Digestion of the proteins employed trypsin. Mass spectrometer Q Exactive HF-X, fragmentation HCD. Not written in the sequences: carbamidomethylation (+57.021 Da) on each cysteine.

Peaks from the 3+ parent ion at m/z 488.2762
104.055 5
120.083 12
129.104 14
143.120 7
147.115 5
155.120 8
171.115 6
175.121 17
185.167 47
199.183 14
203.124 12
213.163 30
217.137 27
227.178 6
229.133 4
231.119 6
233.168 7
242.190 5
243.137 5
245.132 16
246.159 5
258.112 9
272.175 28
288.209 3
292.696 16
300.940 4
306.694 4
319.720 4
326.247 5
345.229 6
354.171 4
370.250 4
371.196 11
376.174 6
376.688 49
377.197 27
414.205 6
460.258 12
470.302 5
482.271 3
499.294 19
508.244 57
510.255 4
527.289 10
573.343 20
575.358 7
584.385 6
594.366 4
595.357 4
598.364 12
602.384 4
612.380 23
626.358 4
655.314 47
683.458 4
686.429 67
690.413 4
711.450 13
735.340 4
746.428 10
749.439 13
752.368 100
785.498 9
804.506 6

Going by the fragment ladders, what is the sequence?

The neutral mass is 1461.807 Da for the 3+ precursor at m/z 488.2762.

From a start of water plus a proton (19.018), the y ions read from the C-terminal end:
y1 175.121: +156.103 = R
y2 246.159: +71.038 = A
y3 377.197: +131.038 = M
y4 508.244: +131.047 = M
y5 655.314: +147.070 = F
y6 752.368: +97.054 = P
Final y -> MH+: 710.45 = a gap, not read here

b ions, from the N-terminus, starting at a proton (1.007):
b2 242.190: +241.183 = a gap that may be K + L/I (this step gives no order)
b3 370.250: +128.060 = Q
b4 499.294: +129.044 = E
b5 612.380: +113.086 = L/I
b6 711.450: +99.070 = V

Putting the steps together: [241.183]QELVPFMMAR. This is not a full sequence. Each L may be isoleucine.

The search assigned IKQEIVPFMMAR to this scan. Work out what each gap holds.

IK accounts for the 241.183 gap (calc. 241.179).
Total: 1461.784 Da calculated, 1461.807 Da from the precursor.

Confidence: 0.99
What each peak is:
immonium M: 104.055
immonium F: 120.083
y1: 175.121
IV-CO internal: 185.167
IV internal: 213.163
PF-CO internal: 217.137
y2-NH3: 229.133
b2: 242.190
EI internal: 243.137
PF internal: 245.132
y2: 246.159
QE internal: 258.112
b5++: 306.694
b3: 370.250
QEI internal: 371.196
PFM internal: 376.174
y6++: 376.688
y3: 377.197
parent-H2O+++: 482.271
b4: 499.294
y4: 508.244
a5: 584.385
b5-H2O: 594.366
b5-NH3: 595.357
b5: 612.380
y5: 655.314
a6: 683.458
b6: 711.450
y6-NH3: 735.340
y6: 752.368